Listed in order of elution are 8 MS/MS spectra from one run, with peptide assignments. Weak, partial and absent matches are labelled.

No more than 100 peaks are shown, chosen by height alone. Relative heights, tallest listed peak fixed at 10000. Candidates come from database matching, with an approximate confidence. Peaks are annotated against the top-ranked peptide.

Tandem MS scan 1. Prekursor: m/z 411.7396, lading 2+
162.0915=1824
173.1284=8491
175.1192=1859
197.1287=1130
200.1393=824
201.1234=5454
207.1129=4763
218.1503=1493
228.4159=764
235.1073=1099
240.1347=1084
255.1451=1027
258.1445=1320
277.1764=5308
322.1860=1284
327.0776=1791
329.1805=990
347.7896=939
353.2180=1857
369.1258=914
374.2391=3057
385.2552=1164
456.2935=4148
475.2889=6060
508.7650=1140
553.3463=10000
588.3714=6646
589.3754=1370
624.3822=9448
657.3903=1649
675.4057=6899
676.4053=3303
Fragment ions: 200.14 is y(2)-H2O+; 201.12 is y(2)-NH3+; 207.11 is a(2)+; 218.15 is y(2)+; 235.11 is b(2)+; 329.18 is TK(+27.99)A internal; 374.24 is y(3)+; 475.29 is y(4)+; 588.37 is y(5)+; 589.38 is y(5)+ 13C; 657.39 is y(6)-H2O+; 675.41 is y(6)+; 676.41 is y(6)+ 13C
Best match: FSLTK(+27.99)AK
Est. probability: 0.90
Modifications: formylation on K5
Theoretical neutral mass: 821.4647 Da
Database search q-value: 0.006

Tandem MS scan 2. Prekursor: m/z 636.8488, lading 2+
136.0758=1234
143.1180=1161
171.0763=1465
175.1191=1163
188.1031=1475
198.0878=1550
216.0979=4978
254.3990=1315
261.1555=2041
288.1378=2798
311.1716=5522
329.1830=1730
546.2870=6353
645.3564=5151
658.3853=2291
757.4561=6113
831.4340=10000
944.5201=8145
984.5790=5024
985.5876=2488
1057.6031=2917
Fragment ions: 188.10 is a(2)+; 198.09 is b(2)-H2O+; 216.10 is b(2)+; 261.16 is y(2)+; 311.17 is b(3)-H2O+; 329.18 is b(3)+; 546.29 is y(4)+; 645.36 is y(5)+; 831.43 is y(6)+; 944.52 is y(7)+; 1057.60 is y(8)+
Best match: NTILWVK(+27.99)ENK
Est. probability: 0.90
Modifications: formylation on K7
Theoretical neutral mass: 1271.6874 Da
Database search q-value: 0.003

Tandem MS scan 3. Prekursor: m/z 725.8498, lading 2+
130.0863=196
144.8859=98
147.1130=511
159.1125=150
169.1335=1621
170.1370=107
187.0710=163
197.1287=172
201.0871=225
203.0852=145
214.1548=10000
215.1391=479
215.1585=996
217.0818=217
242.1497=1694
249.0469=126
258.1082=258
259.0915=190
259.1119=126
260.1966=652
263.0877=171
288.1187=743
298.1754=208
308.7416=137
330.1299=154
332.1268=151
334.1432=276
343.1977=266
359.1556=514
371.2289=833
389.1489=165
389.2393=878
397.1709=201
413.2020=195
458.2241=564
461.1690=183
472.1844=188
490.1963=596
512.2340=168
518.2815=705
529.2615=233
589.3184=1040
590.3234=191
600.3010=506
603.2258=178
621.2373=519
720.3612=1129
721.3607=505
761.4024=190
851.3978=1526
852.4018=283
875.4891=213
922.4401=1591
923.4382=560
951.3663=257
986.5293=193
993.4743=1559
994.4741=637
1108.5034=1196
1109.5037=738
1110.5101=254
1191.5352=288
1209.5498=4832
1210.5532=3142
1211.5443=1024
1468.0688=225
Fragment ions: 130.09 is y(1)-NH3+; 147.11 is y(1)+; 187.07 is DA internal; 197.13 is IT-H2O internal; 201.09 is AE internal; 203.09 is AM internal; 214.15 is a(2)+; 215.14 is IT internal; 215.16 is a(2)+ 13C; 217.08 is TD internal; 242.15 is b(2)+; 258.11 is DAA internal; 259.09 is EE internal; 260.20 is y(2)+; 263.09 is MM internal; 288.12 is TDA internal; 330.13 is AEE internal; 332.13 is MAE internal; 343.20 is b(3)+; 359.16 is TDAA internal; 371.23 is y(3)-H2O+; 389.15 is DAAM internal; 389.24 is y(3)+; 458.22 is b(4)+; 461.17 is MAEE internal; 518.28 is y(4)+; 529.26 is b(5)+; 589.32 is y(5)+; 590.32 is y(5)+ 13C; 600.30 is b(6)+; 720.36 is y(6)+; 721.36 is y(6)+ 13C; 851.40 is y(7)+; 852.40 is y(7)+ 13C; 922.44 is y(8)+; 923.44 is y(8)+ 13C; 993.47 is y(9)+; 994.47 is y(9)+ 13C; 1108.50 is y(10)+; 1109.50 is y(10)+ 13C; 1110.51 is y(10)+ 13C2; 1191.54 is y(11)-H2O+; 1209.55 is y(11)+; 1210.55 is y(11)+ 13C
Best match: (+57.02)-AITDAAMMAEELK
Est. probability: 0.50

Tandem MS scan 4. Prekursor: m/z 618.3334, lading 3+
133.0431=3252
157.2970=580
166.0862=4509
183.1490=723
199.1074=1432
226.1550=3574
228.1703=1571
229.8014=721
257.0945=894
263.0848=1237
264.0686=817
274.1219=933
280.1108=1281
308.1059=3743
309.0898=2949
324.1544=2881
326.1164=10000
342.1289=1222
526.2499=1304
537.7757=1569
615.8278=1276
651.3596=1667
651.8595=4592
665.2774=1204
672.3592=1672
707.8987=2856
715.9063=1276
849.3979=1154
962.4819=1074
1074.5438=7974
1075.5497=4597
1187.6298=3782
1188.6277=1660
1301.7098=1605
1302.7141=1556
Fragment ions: 133.04 is Imm-C(cam); 166.09 is y(1)+; 228.17 is b(2)+; 308.11 is y(2)-H2O+; 324.15 is PPE internal; 326.12 is y(2)+; 342.13 is PED internal; 526.25 is PEDLA internal; 651.36 is b(12)++; 665.28 is PPEPED internal; 707.90 is b(13)++; 1301.71 is b(12)+; 1302.71 is b(12)+ 13C
Best match: VKPKPPEPEDLAIIC(+57.02)F
Est. probability: 0.90
Modifications: carbamidomethylation on C15
Theoretical neutral mass: 1851.9805 Da
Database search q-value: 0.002

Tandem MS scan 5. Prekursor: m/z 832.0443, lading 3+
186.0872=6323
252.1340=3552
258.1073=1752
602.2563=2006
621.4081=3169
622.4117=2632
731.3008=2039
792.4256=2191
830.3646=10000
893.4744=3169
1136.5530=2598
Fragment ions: 186.09 is b(2)+; 258.11 is QE internal; 731.30 is b(8)+; 792.43 is y(6)+; 830.36 is b(9)+; 893.47 is y(7)+; 1136.55 is y(9)+
Best match: (+57.02)-AGAEGSSNVFSM(+15.99)FDQTQIQEFK
Est. probability: 0.35

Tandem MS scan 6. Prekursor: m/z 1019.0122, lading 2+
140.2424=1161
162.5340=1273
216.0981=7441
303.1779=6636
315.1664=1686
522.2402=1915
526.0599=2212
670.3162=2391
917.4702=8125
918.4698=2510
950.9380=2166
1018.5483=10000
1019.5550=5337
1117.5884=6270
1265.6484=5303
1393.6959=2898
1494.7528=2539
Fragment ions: 216.10 is b(2)+; 303.18 is y(2)+; 315.17 is b(3)+; 917.47 is y(8)+; 918.47 is y(8)+ 13C; 1117.59 is y(10)+; 1393.70 is y(12)+; 1494.75 is y(13)+
Best match: TNVVETEFTVTGLVEDQR
Est. probability: 0.90
Modifications: none
Theoretical neutral mass: 2036.0062 Da
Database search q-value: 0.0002

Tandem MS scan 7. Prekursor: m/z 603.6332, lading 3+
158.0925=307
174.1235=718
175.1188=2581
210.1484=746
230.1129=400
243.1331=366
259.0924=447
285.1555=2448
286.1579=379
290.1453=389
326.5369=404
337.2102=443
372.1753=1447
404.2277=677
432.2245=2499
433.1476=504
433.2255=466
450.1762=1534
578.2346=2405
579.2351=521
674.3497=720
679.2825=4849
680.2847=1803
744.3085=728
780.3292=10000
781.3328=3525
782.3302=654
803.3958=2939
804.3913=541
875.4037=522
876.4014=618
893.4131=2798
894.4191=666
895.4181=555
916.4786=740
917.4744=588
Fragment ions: 158.09 is y(1)-NH3+; 175.12 is y(1)+; 230.11 is TQ internal; 243.13 is LE internal; 259.09 is EE internal; 285.16 is b(2)+; 286.16 is b(2)+ 13C; 290.15 is y(2)+; 372.18 is LEE internal; 404.23 is a(3)+; 432.22 is b(3)+; 433.15 is y(3)-NH3+; 433.23 is b(3)+ 13C; 450.18 is y(3)+; 578.23 is y(4)+; 579.24 is y(4)+ 13C; 674.35 is b(5)+; 679.28 is y(5)+; 680.28 is y(5)+ 13C; 780.33 is y(6)+; 781.33 is y(6)+ 13C; 782.33 is y(6)+ 13C2; 803.40 is b(6)+; 875.40 is y(7)-H2O+; 893.41 is y(7)+; 894.42 is y(7)+ 13C; 895.42 is y(7)+ 13C2; 916.48 is b(7)+; 917.47 is b(7)+ 13C
Best match: K(+27.99)QFLEELLTTQC(+57.02)DR
Est. probability: 0.65
Close rivals: (+27.99)-KQFLEELLTTQC(+57.02)DR [0.25]
Same sequence; the site is what is uncertain.

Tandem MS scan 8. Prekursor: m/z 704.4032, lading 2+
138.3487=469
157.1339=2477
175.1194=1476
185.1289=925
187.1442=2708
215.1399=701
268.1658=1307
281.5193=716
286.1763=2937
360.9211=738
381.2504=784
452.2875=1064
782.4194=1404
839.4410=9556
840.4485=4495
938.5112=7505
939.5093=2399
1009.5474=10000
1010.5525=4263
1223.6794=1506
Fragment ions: 157.13 is a(2)+; 175.12 is y(1)+; 185.13 is b(2)+; 187.14 is LT-CO internal; 215.14 is LT internal; 268.17 is b(3)-H2O+; 286.18 is b(3)+; 381.25 is b(4)-H2O+; 452.29 is b(5)-H2O+; 782.42 is y(6)+; 839.44 is y(7)+; 840.45 is y(7)+ 13C; 938.51 is y(8)+; 939.51 is y(8)+ 13C; 1009.55 is y(9)+; 1010.55 is y(9)+ 13C; 1223.68 is y(11)+
Best match: ALTIAVGALFFER
Est. probability: 0.99
Modifications: none
Theoretical neutral mass: 1406.7922 Da
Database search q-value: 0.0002

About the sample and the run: Derived from Mus musculus. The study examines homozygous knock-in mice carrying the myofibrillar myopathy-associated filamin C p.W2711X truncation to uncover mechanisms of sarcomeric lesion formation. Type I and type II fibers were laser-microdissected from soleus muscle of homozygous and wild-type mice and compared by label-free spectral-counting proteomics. Sample details: material: soleus muscle fiber sarcoplasm, laser-microdissected; extract: tryptic digest. Protein digestion was performed with trypsin. The instrument in this experiment was Q Exactive.